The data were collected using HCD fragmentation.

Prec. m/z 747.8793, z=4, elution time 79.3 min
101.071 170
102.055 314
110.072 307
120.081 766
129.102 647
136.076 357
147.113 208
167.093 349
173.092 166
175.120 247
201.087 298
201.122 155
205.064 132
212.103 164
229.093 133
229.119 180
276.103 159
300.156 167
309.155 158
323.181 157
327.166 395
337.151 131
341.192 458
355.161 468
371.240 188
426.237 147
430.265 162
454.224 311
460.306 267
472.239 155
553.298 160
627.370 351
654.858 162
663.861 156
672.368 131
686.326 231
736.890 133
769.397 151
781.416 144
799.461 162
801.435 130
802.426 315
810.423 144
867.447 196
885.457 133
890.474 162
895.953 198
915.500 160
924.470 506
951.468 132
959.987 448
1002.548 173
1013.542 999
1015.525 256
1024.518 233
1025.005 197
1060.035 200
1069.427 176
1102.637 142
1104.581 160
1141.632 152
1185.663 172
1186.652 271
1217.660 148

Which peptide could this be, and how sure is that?
1. EGSVVVDLAAEAGGNFETTKPGELYIHKG (confident, 99%)

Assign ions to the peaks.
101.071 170 ?
102.055 314 a1
110.072 307 H immonium
120.081 766 F immonium
129.102 647 ?
136.076 357 Y immonium
147.113 208 ?
167.093 349 ?
173.092 166 AE-CO internal
175.120 247 ?
201.087 298 AE internal
201.122 155 DL-CO internal
205.064 132 ?
212.103 164 ?
229.093 133 GGN internal
229.119 180 DL internal
276.103 159 ?
300.156 167 DLA internal
309.155 158 ?
323.181 157 y3-H2O
327.166 395 ?
337.151 131 ?
341.192 458 y3
355.161 468 b4-H2O
371.240 188 ?
426.237 147 ?
430.265 162 ?
454.224 311 b5-H2O
460.306 267 ?
472.239 155 b5
553.298 160 b6-H2O
627.370 351 ?
654.858 162 ?
663.861 156 y12-NH3^2
672.368 131 y12^2
686.326 231 b7
736.890 133 y13^2
769.397 151 ?
781.416 144 b8-H2O
799.461 162 ?
801.435 130 ?
802.426 315 ?
810.423 144 y14^2
867.447 196 y15^2
885.457 133 ?
890.474 162 ?
895.953 198 y16^2
915.500 160 ?
924.470 506 y17^2
951.468 132 y18-NH3^2
959.987 448 y18^2
1002.548 173 ?
1013.542 999 y9
1015.525 256 ?
1024.518 233 y19^2
1025.005 197 ?
1060.035 200 y20^2
1069.427 176 ?
1102.637 142 ?
1104.581 160 ?
1141.632 152 y10
1185.663 172 ?
1186.652 271 ?
1217.660 148 ?

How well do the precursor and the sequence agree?
Against the calculated m/z of 747.8792, the error is +0.2 ppm.